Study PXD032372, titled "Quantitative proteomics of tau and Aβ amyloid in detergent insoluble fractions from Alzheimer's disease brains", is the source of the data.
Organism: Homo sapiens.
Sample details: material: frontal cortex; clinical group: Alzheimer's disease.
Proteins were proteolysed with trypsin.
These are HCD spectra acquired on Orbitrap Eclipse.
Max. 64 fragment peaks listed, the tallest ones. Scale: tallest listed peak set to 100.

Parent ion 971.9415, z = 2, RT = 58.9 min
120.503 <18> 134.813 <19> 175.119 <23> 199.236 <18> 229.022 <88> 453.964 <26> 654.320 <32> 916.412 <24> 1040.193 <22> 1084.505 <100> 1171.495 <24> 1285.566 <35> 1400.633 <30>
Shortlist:
#1 VLDTNDNSPAFDQSTYR (prob. 90%)
Mods: none
Molecular formula: C82H123N23O32
Theoretical neutral mass: 1941.8704 Da
Mass error: -1.0 ppm
Matched intensity: 53%
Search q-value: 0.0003
Organism: Homo sapiens
Measured neutral mass: 1941.868 Da
Identified fragments: {"y1+": 175.119, "y5+": 654.320, "y7+": 916.412, "y9+": 1084.505, "y11+": 1285.566, "y12+": 1400.633}